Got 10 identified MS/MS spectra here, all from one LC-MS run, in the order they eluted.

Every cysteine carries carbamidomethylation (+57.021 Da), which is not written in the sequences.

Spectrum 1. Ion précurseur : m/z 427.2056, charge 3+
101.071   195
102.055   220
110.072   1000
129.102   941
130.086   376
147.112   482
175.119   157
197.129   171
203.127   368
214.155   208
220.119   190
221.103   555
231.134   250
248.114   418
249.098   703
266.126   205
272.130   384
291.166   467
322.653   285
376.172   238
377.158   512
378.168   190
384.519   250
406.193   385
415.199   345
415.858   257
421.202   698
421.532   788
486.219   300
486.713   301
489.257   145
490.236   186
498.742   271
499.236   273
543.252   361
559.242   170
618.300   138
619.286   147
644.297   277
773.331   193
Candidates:
1) QHQIETHDSGK	99%
Chemical formula: C52H82N18O20; Precursor mass error: -0.2 ppm; Bonds covered: 8 of 10; Precursor neutral mass: 1278.595 Da
Marked peaks: 110.072 [immonium H]; 129.102 [y1-H2O]; 421.532 [parent-NH3^3+]; 249.098 [b2-NH3]; 421.202 [parent-H2O^3+]; 377.158 [b3-NH3]; 147.112 [y1]; 291.166 [y3]; 248.114 [b2-H2O]; 406.193 [y4]; 272.130 [y5^2+]; 130.086 [y1-NH3]; 543.252 [y5]; 486.713 [b8-NH3^2+]; 486.219 [b8-H2O^2+]; 322.653 [y6^2+]; 644.297 [y6]; 499.236 [y9-NH3^2+]; 498.742 [y9-H2O^2+]; 384.519 [y10^3+]; 376.172 [b3-H2O]; 102.055 [immonium E]; 266.126 [b2]; 101.071 [a1]; 773.331 [y7]; 378.168 [y7-H2O^2+]; 490.236 [b4-NH3]; 619.286 [b5-NH3]; 489.257 [b4-H2O]; 618.300 [b5-H2O]

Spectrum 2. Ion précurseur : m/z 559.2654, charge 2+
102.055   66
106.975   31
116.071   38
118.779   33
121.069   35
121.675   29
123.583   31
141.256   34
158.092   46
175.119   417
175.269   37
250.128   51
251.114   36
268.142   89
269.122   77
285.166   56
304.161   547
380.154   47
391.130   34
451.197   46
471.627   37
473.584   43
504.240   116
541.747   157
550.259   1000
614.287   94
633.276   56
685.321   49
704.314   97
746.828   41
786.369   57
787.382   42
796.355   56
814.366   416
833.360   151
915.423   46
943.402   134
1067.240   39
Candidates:
1) QREAEAEER	99%
Chemical formula: C43H72N16O19; Precursor mass error: +0.3 ppm; Bonds covered: 7 of 8; Precursor neutral mass: 1116.516 Da
Marked peaks: 550.259 [parent-H2O^2+]; 304.161 [y2]; 175.119 [y1]; 814.366 [b7]; 833.360 [y7]; 943.402 [b8]; 504.240 [y4]; 704.314 [y6]; 614.287 [b5]; 268.142 [b2-NH3]; 102.055 [immonium E]; 786.369 [a7]; 285.166 [b2]; 633.276 [y5]; 796.355 [b7-H2O]; 685.321 [b6]; 158.092 [y1-NH3]

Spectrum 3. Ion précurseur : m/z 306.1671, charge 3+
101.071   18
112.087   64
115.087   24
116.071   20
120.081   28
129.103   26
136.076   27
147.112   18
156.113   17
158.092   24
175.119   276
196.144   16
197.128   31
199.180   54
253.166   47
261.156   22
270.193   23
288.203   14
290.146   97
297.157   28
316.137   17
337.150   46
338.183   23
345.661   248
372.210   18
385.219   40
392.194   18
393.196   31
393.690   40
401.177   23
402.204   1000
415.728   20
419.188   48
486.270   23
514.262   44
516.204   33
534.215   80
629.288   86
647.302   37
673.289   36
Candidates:
1) LIRDEDR	99%
Chemical formula: C37H65N13O14; Precursor mass error: +2.3 ppm; Bonds covered: 6 of 6; Precursor neutral mass: 915.479 Da
Marked peaks: 402.204 [y6^2+]; 175.119 [y1]; 345.661 [y5^2+]; 290.146 [y2]; 534.215 [y4]; 112.087 [immonium R-NH3]; 199.180 [a2]; 419.188 [y3]; 337.150 [y5-NH3^2+]; 514.262 [internal IRDE]; 393.690 [y6-NH3^2+]; 385.219 [internal IRD]; 673.289 [y5-NH3]; 516.204 [y4-H2O]; 393.196 [y6-H2O^2+]; 158.092 [y1-NH3]; 270.193 [internal IR]; 401.177 [y3-H2O]

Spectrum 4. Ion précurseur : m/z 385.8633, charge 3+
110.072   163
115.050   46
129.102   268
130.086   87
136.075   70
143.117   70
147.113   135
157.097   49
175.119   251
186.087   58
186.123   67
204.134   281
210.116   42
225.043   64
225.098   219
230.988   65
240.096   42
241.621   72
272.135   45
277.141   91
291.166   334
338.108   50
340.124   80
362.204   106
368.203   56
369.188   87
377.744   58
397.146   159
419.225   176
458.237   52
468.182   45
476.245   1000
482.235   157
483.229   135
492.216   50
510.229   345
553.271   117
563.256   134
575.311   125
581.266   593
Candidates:
1) SHDGLAVGGASGK	99%
Chemical formula: C47H78N16O18; Precursor mass error: +0.1 ppm; Bonds covered: 11 of 12; Precursor neutral mass: 1154.568 Da
Marked peaks: 476.245 [y6]; 581.266 [b6]; 510.229 [b5]; 291.166 [y3]; 204.134 [y2]; 129.102 [y1-H2O]; 225.098 [b2]; 419.225 [y5]; 110.072 [immonium H]; 397.146 [b4]; 482.235 [a5]; 147.113 [y1]; 563.256 [b6-H2O]; 575.311 [y7]; 553.271 [a6]; 362.204 [y4]; 130.086 [y1-NH3]; 340.124 [b3]; 186.123 [y2-H2O]; 186.087 [internal GGA]; 458.237 [y6-H2O]; 492.216 [b5-H2O]; 157.097 [internal VG]; 115.050 [internal GG]; 210.116 [y5^2+]

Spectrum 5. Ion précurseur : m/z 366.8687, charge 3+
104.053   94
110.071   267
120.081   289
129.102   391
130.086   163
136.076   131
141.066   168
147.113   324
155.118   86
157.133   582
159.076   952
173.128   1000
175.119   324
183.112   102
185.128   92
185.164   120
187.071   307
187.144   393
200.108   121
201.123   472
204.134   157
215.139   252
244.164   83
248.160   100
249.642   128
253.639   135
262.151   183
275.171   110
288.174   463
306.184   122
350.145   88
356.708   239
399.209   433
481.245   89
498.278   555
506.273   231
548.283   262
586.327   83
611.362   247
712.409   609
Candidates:
1) DATVTIVHSR	99%
Chemical formula: C46H79N15O16; Precursor mass error: +1.2 ppm; Bonds covered: 7 of 9; Precursor neutral mass: 1097.584 Da
Marked peaks: 173.128 [internal TV-CO]; 159.076 [a2]; 712.409 [y6]; 498.278 [y4]; 201.123 [internal TV]; 399.209 [y3]; 187.144 [internal TI-CO]; 175.119 [y1]; 187.071 [b2]; 110.071 [immonium H]; 215.139 [internal TI]; 611.362 [y5]; 356.708 [y6^2+]; 262.151 [y2]; 249.642 [y4^2+]; 306.184 [y5^2+]; 200.108 [y3^2+]; 183.112 [internal TV-H2O]

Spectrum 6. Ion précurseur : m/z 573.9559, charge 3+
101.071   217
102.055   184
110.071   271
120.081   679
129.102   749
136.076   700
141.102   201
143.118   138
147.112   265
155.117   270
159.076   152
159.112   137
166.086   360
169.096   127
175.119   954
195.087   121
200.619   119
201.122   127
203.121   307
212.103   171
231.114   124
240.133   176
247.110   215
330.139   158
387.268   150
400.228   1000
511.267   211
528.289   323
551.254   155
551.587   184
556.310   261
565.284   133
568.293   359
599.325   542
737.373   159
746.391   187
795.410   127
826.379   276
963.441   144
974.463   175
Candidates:
1) VM(+15.99)IEKENNFAQPGAR	90%
Chemical formula: C73H118N22O24S; Precursor mass error: +2.8 ppm; Bonds covered: 6 of 14; Precursor neutral mass: 1718.846 Da
Marked peaks: 400.228 [y4]; 175.119 [y1]; 120.081 [immonium F]; 599.325 [y6]; 528.289 [y5]; 101.071 [immonium Q]; 247.110 [b2]; 511.267 [y5-NH3]; 746.391 [y7]; 102.055 [immonium E]; 974.463 [b8]; 737.373 [y13^2+]; 200.619 [y4^2+]

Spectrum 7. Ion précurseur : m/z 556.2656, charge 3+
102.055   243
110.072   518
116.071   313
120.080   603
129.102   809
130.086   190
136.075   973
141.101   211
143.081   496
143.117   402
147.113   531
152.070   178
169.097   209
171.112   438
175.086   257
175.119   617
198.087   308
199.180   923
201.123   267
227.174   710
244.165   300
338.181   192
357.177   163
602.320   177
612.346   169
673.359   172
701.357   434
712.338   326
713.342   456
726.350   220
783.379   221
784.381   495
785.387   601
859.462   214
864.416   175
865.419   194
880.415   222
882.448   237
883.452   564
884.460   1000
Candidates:
1) GSASNSIWYGEDRPK	90%
Chemical formula: C72H107N21O25; Precursor mass error: +0.2 ppm; Bonds covered: 5 of 14; Precursor neutral mass: 1665.775 Da
Marked peaks: 136.075 [immonium Y]; 129.102 [y1-H2O]; 147.113 [y1]; 701.357 [y6]; 198.087 [b3-H2O]; 244.165 [y2]; 102.055 [immonium E]; 726.350 [y12^2+]; 865.419 [y7 iso1]; 130.086 [y1-NH3]; 864.416 [y7]

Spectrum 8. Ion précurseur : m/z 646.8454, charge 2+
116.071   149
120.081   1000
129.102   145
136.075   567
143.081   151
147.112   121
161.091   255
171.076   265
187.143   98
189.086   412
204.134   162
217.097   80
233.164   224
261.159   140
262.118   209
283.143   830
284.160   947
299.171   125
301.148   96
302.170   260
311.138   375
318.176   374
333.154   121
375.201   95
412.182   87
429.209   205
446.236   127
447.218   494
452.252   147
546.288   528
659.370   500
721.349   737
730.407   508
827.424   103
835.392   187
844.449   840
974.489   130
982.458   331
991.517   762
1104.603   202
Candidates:
1) STLFNALVENGK	99%
Chemical formula: C57H93N15O19; Precursor mass error: -0.7 ppm; Bonds covered: 10 of 11; Precursor neutral mass: 1291.676 Da
Marked peaks: 120.081 [immonium F]; 284.160 [b3-H2O]; 844.449 [y8]; 991.517 [y9]; 546.288 [y5]; 730.407 [y7]; 659.370 [y6]; 447.218 [y4]; 189.086 [b2]; 318.176 [y3]; 171.076 [b2-H2O]; 302.170 [b3]; 161.091 [a2]; 233.164 [internal LF-CO]; 262.118 [internal FN]; 429.209 [y4-H2O]; 1104.603 [y10]; 204.134 [y2]; 129.102 [y1-H2O]; 261.159 [internal LF]; 974.489 [y9-NH3]; 446.236 [internal LFNA]; 299.171 [internal NAL]; 333.154 [internal FNA]; 147.112 [y1]; 827.424 [y8-NH3]; 301.148 [y3-NH3]; 375.201 [internal LFN]
Probably mixed in: FYFNPGDTGFK/2 at m/z 646.80, with 311.138 [b2]; 452.252 [y4]; 721.349 [y7]; 835.392 [y8]; 982.458 [y9]

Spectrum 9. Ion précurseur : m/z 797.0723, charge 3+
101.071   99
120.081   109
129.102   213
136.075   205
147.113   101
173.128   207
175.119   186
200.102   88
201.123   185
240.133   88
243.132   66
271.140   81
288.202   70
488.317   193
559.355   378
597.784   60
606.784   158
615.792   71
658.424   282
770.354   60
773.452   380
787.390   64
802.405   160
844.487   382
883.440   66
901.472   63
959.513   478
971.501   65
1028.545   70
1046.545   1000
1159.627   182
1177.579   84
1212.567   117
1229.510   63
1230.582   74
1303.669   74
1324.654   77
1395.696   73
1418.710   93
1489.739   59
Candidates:
1) QKLEQCLADGSLSDADVASLLR	99%
Chemical formula: C99H169N29O37S; Precursor mass error: -0.2 ppm; Bonds covered: 13 of 21; Precursor neutral mass: 2388.195 Da
Marked peaks: 1046.545 [y10]; 959.513 [y9]; 844.487 [y8]; 773.452 [y7]; 559.355 [y5]; 658.424 [y6]; 173.128 [internal SL-CO]; 488.317 [y4]; 175.119 [y1]; 201.123 [internal SL]; 1159.627 [y11]; 606.784 [b11-H2O^2+]; 1212.567 [b11-H2O]; 120.081 [b2-H2O^2+]; 101.071 [a1]; 1418.710 [y14]; 240.133 [b2-NH3]; 1303.669 [y13]; 1230.582 [b11]; 615.792 [b11^2+]; 288.202 [y2]; 1028.545 [y10-H2O]; 243.132 [internal LE]; 883.440 [b7-NH3]; 971.501 [b8]; 770.354 [b6-NH3]; 1489.739 [y15]
Probably mixed in: AQAFEFVGELEQAR/2 at m/z 797.90, with 200.102 [b2]; 271.140 [b3]; 802.405 [y7]; 901.472 [y8]; 1177.579 [y10]; 1324.654 [y11]; 1395.696 [y12]

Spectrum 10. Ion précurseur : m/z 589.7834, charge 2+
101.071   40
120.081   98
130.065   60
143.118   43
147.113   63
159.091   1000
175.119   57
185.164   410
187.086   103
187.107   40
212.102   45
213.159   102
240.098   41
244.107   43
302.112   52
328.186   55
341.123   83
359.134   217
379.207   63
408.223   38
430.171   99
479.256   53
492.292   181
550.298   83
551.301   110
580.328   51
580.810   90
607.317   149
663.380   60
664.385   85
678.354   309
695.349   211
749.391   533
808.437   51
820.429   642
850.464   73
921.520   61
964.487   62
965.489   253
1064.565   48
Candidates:
1) DGWAAADIFGR	99%
Chemical formula: C53H75N15O16; Precursor mass error: +0.5 ppm; Bonds covered: 7 of 10; Precursor neutral mass: 1177.552 Da
Marked peaks: 159.091 [immonium W]; 820.429 [y8]; 749.391 [y7]; 678.354 [y6]; 359.134 [b3]; 492.292 [y4]; 607.317 [y5]; 430.171 [b4]; 120.081 [immonium F]; 341.123 [b3-H2O]; 379.207 [y3]; 175.119 [y1]; 244.107 [internal GW]
Probably mixed in: IVDWLAANFK/2 at m/z 588.82, with 147.113 [y1]; 213.159 [b2]; 328.186 [b3]; 408.223 [y3]; 479.256 [y4]; 550.298 [y5]; 663.380 [y6]; 964.487 [y8]

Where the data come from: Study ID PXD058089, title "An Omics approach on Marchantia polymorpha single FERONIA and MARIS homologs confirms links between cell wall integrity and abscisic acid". The material is from Marchantia polymorpha. The sample: run type: fraction series; material: thallus with rhizoids; pooled conditions: Tak-1, Tak-2, Mpfer-1, Mpmri-1; extract: strong cation exchange fractionation; fraction: SCX fraction 8. Digested with trypsin. For these measurements the instrument was Q Exactive Plus and fragmentation was done by HCD.